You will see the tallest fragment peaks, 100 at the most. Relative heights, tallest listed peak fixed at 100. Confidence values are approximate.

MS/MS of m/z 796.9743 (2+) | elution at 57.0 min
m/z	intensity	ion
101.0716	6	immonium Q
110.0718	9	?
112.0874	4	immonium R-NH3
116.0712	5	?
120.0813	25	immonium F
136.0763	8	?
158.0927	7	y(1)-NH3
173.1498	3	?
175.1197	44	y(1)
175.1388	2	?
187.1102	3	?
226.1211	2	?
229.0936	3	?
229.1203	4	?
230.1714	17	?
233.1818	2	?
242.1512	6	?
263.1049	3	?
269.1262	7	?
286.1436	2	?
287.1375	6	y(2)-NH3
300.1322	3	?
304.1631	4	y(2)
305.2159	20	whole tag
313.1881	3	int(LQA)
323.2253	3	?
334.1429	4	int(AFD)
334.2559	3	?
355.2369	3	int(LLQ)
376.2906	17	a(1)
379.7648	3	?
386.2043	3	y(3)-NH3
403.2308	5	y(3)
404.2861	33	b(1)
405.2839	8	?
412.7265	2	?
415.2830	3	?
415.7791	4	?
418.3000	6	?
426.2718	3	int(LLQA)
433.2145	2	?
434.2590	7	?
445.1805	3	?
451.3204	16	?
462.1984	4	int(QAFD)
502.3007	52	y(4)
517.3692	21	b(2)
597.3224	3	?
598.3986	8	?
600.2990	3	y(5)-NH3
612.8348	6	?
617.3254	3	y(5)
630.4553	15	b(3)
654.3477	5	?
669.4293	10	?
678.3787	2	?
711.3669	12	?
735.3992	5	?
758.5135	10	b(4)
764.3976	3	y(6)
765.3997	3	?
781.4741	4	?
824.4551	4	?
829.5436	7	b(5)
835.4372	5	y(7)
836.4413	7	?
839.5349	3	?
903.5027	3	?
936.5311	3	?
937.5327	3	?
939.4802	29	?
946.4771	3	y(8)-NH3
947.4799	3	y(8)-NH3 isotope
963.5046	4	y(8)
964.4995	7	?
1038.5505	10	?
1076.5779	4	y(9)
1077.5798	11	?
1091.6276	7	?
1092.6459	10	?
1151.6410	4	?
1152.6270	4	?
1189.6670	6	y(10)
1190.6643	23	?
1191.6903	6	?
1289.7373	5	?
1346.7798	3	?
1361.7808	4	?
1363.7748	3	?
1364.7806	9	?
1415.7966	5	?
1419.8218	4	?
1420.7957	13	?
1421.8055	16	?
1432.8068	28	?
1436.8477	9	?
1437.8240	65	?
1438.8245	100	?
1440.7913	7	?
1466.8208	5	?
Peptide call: [+304.2071]-VLLQAFDVVER (99%)
Mods: a TMTpro tag on the N-terminus
Elemental formula: C67[13C]7H122N16[15N]2O20
Monoisotopic mass: 1591.9258 Da
Mass error: +5.2 ppm
Bonds covered: 10 of 10
Species: Mus musculus
Likely co-fragmented peptide: [+304.2071]-EYGGLDVLVNNAGIAFK[+304.2071]/3 at m/z 796.79, with y(1) 451.3204, b(2) 597.3224, b(3) 654.3477, y(3) 669.4293, b(4) 711.3669, b(5) 824.4551, y(5) 839.5349, b(6) 939.4802, b(7) 1038.5505

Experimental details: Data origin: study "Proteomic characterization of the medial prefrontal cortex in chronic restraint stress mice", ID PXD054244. The sample material stems from Mus musculus. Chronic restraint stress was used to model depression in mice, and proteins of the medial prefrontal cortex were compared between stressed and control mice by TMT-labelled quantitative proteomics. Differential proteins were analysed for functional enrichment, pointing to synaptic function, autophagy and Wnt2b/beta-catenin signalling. Sample details: material: medial prefrontal cortex. The digestion used trypsin. Mass spectrometer: Orbitrap Fusion Lumos.